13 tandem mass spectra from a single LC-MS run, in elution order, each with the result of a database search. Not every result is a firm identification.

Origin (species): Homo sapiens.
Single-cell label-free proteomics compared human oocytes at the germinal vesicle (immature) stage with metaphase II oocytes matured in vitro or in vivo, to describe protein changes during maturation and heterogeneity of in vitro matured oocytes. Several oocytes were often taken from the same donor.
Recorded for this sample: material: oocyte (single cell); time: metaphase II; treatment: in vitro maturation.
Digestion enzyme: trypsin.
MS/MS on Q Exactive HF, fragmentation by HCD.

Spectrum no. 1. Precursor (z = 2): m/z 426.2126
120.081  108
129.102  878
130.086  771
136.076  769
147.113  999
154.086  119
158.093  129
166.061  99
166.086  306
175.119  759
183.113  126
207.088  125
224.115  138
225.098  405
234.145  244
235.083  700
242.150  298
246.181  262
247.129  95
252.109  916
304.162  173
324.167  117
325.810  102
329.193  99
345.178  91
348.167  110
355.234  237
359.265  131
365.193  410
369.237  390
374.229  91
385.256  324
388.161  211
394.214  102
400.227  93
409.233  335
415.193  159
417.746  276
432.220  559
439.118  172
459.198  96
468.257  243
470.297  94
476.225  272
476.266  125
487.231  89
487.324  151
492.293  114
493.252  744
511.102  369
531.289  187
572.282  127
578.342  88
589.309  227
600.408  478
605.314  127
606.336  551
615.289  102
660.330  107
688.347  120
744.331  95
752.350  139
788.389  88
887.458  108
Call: VM(+15.99)ELESK
P(correct): 0.90
Calculated monoisotopic mass: 850.4106 Da; Mass error: +0.0 ppm; From protein: Platelet-activating factor acetylhydrolase IB subunit beta (PAFAH1B1, P43034)
Ion assignments: 129.102 is y1-H2O; 130.086 is y1-NH3; 147.113 is y1; 183.113 is b2-CH4SO; 234.145 is y2; 345.178 is y3-H2O; 394.214 is parent-CH4SO++; 605.314 is y5; 688.347 is y6-CH4SO; 752.350 is y6
Likely interfering peptide: YSHVQEVQER [z=3] - 175.119 is y1; 304.162 is y2; 388.161 is b3; 432.220 is y3; 487.231 is b4; 531.289 is y4; 615.289 is b5; 660.330 is y5; 744.331 is b6; 788.389 is y6; 887.458 is y7

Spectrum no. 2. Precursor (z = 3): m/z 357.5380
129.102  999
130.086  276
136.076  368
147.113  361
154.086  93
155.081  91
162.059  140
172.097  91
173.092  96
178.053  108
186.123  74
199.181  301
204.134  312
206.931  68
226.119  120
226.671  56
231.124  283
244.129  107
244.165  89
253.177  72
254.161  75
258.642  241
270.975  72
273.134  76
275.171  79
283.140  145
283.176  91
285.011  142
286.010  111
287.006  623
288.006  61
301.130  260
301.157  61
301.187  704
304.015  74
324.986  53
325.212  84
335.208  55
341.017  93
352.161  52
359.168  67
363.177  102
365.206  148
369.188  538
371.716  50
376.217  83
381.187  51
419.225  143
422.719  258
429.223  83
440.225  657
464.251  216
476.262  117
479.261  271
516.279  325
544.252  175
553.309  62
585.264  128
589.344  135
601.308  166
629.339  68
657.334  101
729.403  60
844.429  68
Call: LLDKHYPGK
P(correct): 0.99
Calculated monoisotopic mass: 1069.5920 Da; Mass error: +0.1 ppm; From protein: NACHT, LRR and PYD domains-containing protein 9 (NLRP9, Q7RTR0)
Ion assignments: 129.102 is y1-H2O; 130.086 is y1-NH3; 136.076 is immonium Y; 147.113 is y1; 186.123 is y2-H2O; 199.181 is a2; 204.134 is y2; 283.176 is y3-H2O; 301.157 is y5++; 301.187 is y3; 365.206 is y6++; 381.187 is internal DKH; 422.719 is y7++; 429.223 is internal KHY; 464.251 is y4; 479.261 is y8++; 544.252 is internal DKHY; 589.344 is b5-H2O; 601.308 is y5; 729.403 is y6; 844.429 is y7

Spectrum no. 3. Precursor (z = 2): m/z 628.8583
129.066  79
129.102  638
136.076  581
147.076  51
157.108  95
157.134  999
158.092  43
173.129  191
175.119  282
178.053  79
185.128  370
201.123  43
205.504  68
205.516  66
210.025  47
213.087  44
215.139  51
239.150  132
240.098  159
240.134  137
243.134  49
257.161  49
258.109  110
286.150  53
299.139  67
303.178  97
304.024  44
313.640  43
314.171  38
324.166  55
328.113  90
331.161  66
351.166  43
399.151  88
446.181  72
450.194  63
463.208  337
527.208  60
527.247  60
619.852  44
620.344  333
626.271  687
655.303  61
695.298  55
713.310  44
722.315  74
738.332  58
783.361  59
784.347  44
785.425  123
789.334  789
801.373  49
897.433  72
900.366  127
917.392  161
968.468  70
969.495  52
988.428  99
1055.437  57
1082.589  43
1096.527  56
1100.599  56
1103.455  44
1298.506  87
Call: RQEILSNAGLR
P(correct): 0.90
Calculated monoisotopic mass: 1255.6997 Da; Mass error: +1.9 ppm; From protein: Probable bifunctional dTTP/UTP pyrophosphatase/methyltransferase protein (ASMTL, O95671)
Ion assignments: 157.108 is y1-H2O; 158.092 is y1-NH3; 175.119 is y1; 619.852 is parent-H2O++; 620.344 is parent-NH3++; 969.495 is b9; 1082.589 is b10; 1100.599 is y10

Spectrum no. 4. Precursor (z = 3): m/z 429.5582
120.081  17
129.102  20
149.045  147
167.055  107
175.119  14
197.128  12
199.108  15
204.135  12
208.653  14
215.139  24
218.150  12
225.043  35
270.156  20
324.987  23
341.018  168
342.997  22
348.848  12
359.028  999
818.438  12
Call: ELPETDADLKR
P(correct): 0.90
Calculated monoisotopic mass: 1285.6514 Da; Mass error: +1.1 ppm
Ion assignments: 175.119 is y1; 208.653 is y3++; 215.139 is a2; 348.848 is y9+++; 818.438 is y7

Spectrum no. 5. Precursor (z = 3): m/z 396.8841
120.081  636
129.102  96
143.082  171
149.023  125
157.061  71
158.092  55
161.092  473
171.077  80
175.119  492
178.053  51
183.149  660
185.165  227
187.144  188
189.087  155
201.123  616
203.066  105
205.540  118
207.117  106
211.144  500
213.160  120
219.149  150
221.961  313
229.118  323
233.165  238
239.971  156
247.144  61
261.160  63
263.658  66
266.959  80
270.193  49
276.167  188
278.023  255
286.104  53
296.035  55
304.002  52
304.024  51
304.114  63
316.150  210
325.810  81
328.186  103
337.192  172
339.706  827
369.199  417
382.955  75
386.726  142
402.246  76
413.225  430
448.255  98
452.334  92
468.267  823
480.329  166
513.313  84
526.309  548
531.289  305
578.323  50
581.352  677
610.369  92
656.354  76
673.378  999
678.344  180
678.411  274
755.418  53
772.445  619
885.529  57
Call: TSDIVFLHTR
P(correct): 0.99
Calculated monoisotopic mass: 1187.6299 Da; Mass error: +0.5 ppm; From protein: Transducin-like enhancer protein 7 (TLE7, A0A1W2PR48)
Ion assignments: 120.081 is immonium F; 158.092 is y1-NH3; 161.092 is a2; 171.077 is b2-H2O; 175.119 is y1; 189.087 is b2; 207.117 is y3++; 263.658 is y4++; 276.167 is y2; 286.104 is b3-H2O; 304.114 is b3; 316.150 is internal SDI; 328.186 is y5-H2O++; 337.192 is y5++; 386.726 is y6++; 413.225 is y3; 526.309 is y4; 656.354 is y5-NH3; 673.378 is y5; 755.418 is y6-NH3; 772.445 is y6; 885.529 is y7

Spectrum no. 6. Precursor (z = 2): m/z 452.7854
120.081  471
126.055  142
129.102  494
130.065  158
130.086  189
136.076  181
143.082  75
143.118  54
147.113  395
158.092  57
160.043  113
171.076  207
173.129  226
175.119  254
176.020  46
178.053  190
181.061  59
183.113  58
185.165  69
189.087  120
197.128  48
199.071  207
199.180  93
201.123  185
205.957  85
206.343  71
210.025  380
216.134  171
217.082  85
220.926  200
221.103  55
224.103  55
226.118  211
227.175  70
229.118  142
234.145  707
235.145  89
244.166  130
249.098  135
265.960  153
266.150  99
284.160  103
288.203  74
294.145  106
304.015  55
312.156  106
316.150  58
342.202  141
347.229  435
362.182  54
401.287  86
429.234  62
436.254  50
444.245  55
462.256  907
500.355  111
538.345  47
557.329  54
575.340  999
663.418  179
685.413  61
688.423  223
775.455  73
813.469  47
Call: AAVYVLIR
P(correct): 0.90
Calculated monoisotopic mass: 903.5542 Da; Mass error: +2.3 ppm; From protein: tRNA (guanine(6)-N(2))-methyltransferase THUMP3 (THUMPD3, Q9BV44)
Ion assignments: 136.076 is immonium Y; 143.082 is b2; 158.092 is y1-NH3; 175.119 is y1; 288.203 is y2; 401.287 is y3; 500.355 is y4; 663.418 is y5
Likely interfering peptide: ESILDLSK [z=2] - 147.113 is y1; 217.082 is b2; 234.145 is y2; 347.229 is y3; 462.256 is y4; 575.340 is y5; 688.423 is y6; 775.455 is y7

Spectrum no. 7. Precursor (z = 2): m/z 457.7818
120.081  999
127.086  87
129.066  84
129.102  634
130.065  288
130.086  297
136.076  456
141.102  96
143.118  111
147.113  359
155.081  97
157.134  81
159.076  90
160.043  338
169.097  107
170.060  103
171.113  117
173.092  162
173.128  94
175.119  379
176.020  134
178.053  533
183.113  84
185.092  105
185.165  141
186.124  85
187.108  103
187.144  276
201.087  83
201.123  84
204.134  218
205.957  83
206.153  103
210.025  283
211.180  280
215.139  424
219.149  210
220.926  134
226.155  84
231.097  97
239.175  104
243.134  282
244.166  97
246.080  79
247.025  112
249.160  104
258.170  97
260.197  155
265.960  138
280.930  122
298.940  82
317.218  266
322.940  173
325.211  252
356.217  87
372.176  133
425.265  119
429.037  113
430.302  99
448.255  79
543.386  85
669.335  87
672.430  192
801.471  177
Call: IEELILGK
P(correct): 0.99
Calculated monoisotopic mass: 913.5484 Da; Mass error: +0.7 ppm; From protein: NACHT, LRR and PYD domains-containing protein 9 (NLRP9, Q7RTR0)
Ion assignments: 129.102 is y1-H2O; 130.086 is y1-NH3; 147.113 is y1; 186.124 is y2-H2O; 187.108 is y2-NH3; 204.134 is y2; 215.139 is a2; 243.134 is b2; 317.218 is y3; 356.217 is internal ELI; 372.176 is b3; 430.302 is y4; 543.386 is y5; 672.430 is y6; 801.471 is y7

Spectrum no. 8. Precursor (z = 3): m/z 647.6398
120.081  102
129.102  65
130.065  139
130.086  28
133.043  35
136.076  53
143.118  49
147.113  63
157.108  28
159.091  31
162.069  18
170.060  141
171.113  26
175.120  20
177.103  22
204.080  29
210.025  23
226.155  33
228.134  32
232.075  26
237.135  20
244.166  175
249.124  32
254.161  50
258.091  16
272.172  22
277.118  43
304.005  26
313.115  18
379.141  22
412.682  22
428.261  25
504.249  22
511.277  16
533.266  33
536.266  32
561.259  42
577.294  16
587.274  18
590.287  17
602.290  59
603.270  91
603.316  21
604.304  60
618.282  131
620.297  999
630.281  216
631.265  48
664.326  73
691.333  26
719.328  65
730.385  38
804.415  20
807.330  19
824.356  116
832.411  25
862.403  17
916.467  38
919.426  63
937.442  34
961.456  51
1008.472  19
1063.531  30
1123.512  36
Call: FELNVNESALC(+57.02)SNSTQK
P(correct): 0.99
Calculated monoisotopic mass: 1939.8946 Da; Mass error: +1.6 ppm; From protein: NACHT, LRR and PYD domains-containing protein 11 (NLRP11, P59045)
Ion assignments: 120.081 is immonium F; 129.102 is y1-H2O; 130.086 is y1-NH3; 133.043 is immonium C(cam); 147.113 is y1; 249.124 is a2; 277.118 is b2; 412.682 is y7++; 504.249 is b4; 577.294 is y5; 603.316 is b5; 664.326 is y6; 719.328 is y13++; 807.330 is y7-NH3; 824.356 is y7; 919.426 is y8-H2O; 937.442 is y8; 1008.472 is y9

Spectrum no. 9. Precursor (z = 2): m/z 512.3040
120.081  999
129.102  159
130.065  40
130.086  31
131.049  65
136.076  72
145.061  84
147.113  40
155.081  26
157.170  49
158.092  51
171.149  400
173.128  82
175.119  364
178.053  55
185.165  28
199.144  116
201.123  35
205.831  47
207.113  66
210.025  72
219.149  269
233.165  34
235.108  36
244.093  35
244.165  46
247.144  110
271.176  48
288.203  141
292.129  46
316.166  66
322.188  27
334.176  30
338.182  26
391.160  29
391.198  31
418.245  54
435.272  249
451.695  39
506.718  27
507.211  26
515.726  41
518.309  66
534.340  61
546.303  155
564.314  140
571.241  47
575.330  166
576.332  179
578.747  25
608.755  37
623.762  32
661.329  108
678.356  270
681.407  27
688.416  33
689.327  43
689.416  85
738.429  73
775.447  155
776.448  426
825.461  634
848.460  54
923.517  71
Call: VVSGFVFLR
P(correct): 0.99
Calculated monoisotopic mass: 1022.5913 Da; Mass error: +2.1 ppm; From protein: Ras GTPase-activating protein 1 (RASA1, P20936)
Ion assignments: 120.081 is immonium F; 145.061 is internal SG; 158.092 is y1-NH3; 171.149 is a2; 175.119 is y1; 199.144 is b2; 271.176 is y2-NH3; 288.203 is y2; 292.129 is internal SGF; 391.198 is internal VSGF; 418.245 is y3-NH3; 435.272 is y3; 534.340 is y4; 681.407 is y5; 738.429 is y6; 825.461 is y7
Likely interfering peptide: VFSIGPVFR [z=2] - 247.144 is b2; 322.188 is y2; 334.176 is b3; 518.309 is y4; 575.330 is y5; 688.416 is y6; 775.447 is y7

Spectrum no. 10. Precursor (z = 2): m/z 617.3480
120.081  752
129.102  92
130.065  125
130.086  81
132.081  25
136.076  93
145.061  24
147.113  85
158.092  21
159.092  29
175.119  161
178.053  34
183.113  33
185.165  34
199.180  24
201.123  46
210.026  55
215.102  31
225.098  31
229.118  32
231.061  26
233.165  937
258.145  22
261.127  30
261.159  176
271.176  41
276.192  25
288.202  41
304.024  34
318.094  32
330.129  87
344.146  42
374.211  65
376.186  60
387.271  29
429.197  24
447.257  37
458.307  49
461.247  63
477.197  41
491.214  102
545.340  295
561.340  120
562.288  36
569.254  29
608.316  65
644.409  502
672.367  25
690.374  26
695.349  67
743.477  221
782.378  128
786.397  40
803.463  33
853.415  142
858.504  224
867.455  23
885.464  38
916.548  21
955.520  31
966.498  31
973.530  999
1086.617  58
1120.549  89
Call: FIDDVVSAVLR
P(correct): 0.99
Calculated monoisotopic mass: 1232.6765 Da; Mass error: +4.0 ppm; From protein: Prenylcysteine oxidase 1-like (PCYOX1L, Q8NBM8)
Ion assignments: 120.081 is immonium F; 158.092 is y1-NH3; 175.119 is y1; 201.123 is internal ID-CO; 215.102 is internal DV; 229.118 is internal ID; 231.061 is internal DD; 233.165 is a2; 258.145 is internal VSA; 261.159 is b2; 271.176 is y2-NH3; 288.202 is y2; 330.129 is internal DDV; 344.146 is internal IDD; 376.186 is b3; 387.271 is y3; 429.197 is internal DDVV; 458.307 is y4; 491.214 is b4; 545.340 is y5; 644.409 is y6; 743.477 is y7; 858.504 is y8; 955.520 is y9-H2O; 973.530 is y9; 1086.617 is y10

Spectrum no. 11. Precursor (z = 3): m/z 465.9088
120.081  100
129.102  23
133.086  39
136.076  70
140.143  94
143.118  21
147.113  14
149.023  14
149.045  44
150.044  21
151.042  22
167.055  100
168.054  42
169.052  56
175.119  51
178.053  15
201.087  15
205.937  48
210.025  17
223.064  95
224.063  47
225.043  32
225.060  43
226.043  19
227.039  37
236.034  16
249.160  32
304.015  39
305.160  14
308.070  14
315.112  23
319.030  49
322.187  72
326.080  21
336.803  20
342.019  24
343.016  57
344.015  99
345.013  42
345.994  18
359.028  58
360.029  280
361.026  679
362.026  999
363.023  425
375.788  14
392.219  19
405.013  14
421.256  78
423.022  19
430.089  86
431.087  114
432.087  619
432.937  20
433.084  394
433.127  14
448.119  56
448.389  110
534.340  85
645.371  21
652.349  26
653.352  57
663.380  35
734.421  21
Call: LGPC(+57.02)SFAELVFR
P(correct): 0.90
Calculated monoisotopic mass: 1394.7017 Da; Mass error: +2.1 ppm; From protein: NACHT, LRR and PYD domains-containing protein 2 (NLRP2, Q9NX02)
Ion assignments: 120.081 is immonium F; 143.118 is a2; 175.119 is y1; 305.160 is y2-NH3; 322.187 is y2; 421.256 is y3; 534.340 is y4; 645.371 is y5-H2O; 663.380 is y5; 734.421 is y6

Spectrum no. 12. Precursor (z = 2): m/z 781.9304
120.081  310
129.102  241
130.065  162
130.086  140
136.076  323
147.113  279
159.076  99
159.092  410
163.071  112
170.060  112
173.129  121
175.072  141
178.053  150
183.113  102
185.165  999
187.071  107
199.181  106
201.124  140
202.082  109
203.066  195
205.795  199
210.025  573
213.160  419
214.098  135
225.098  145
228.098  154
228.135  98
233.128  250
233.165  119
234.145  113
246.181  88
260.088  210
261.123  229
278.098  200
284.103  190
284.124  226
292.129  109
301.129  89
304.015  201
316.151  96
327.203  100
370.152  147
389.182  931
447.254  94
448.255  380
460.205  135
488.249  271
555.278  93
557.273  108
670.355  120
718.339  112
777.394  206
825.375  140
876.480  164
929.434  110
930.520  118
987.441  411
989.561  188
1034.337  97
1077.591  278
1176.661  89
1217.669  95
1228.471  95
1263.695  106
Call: unassigned

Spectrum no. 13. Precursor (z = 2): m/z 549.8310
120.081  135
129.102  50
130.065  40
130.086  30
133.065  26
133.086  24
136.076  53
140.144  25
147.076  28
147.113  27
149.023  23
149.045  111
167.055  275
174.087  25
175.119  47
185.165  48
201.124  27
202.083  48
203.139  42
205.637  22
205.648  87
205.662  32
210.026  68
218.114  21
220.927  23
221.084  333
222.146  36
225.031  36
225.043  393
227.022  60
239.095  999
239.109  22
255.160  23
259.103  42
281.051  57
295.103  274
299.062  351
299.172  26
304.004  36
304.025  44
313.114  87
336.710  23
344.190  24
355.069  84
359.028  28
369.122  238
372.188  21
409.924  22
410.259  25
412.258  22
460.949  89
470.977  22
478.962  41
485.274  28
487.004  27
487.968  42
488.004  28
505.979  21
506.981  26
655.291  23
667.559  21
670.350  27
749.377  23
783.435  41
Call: NSGLIGQLLIA
P(correct): 0.90
Calculated monoisotopic mass: 1097.6445 Da; Mass error: +2.7 ppm; From protein: D-ribitol-5-phosphate cytidylyltransferase (CRPPA, A4D126)
Ion assignments: 174.087 is a2; 202.083 is b2; 203.139 is y2; 259.103 is b3; 344.190 is a4; 372.188 is b4; 485.274 is b5; 670.350 is b7; 783.435 is b8